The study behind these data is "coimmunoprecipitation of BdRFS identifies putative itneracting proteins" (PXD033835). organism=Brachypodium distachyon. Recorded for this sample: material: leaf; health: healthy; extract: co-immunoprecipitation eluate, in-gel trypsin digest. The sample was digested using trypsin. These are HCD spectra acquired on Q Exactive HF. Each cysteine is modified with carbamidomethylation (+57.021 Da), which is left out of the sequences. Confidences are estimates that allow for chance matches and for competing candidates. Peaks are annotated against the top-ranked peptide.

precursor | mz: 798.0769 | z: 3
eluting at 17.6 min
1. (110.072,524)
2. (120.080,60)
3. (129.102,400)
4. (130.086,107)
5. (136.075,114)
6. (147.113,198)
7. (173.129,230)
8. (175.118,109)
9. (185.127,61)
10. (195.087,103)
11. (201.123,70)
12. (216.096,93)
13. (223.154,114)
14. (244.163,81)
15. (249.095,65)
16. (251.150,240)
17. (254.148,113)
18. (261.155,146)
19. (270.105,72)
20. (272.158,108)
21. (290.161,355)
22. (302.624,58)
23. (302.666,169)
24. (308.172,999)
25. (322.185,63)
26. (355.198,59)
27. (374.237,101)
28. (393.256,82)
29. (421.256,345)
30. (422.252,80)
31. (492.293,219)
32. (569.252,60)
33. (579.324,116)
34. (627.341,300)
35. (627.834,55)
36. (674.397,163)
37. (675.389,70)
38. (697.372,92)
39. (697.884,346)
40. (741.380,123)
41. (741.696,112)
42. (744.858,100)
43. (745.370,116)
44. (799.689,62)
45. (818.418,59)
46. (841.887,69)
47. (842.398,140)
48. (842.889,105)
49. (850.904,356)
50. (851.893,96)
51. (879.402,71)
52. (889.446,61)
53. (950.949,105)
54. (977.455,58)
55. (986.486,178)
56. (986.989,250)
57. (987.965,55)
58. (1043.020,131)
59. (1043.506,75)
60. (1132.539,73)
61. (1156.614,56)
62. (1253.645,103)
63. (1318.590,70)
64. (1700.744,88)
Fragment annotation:
m/z 147.11: y1+
m/z 261.16: y2+
m/z 374.24: y3+
m/z 1132.54: y9+
m/z 744.86: y13++
m/z 850.90: y15++
m/z 950.95: y17++
m/z 986.49: y18++
m/z 1043.02: y19++
m/z 308.17: b3+
m/z 421.26: b4+
m/z 492.29: b5+
m/z 579.32: b6+
m/z 290.16: b6++
m/z 129.10: y1-H2O+
m/z 130.09: y1-NH3+
m/z 841.89: y15-H2O++
m/z 842.40: y15-NH3++
m/z 674.40: b7-H2O+
m/z 173.13: internal SI-CO
m/z 185.13: internal LA
m/z 201.12: internal SI
m/z 223.15: internal IH-CO
m/z 251.15: internal IH
m/z 254.15: internal LAS-H2O
m/z 270.11: internal PDG
m/z 272.16: internal LAS
m/z 322.19: internal HLA
m/z 569.25: internal PDGLAD
m/z 110.07: imm(H)
m/z 986.99: y18++ 13C
Top hit: GIHLASIPDGLADDEDRKDLNK
Probability correct: 90%
Modifications: none; Monoisotopic mass: 2391.2030 Da; Error: +2.4 ppm; Bonds covered: 10 of 21; From protein: Glycosyltransferase (LOC112270133, I1GN54); Position in protein: 59-80; Protein's organism: Brachypodium distachyon; Order not shown by the fragments: G1-H3, P8-D9, G10-D13, D14-D19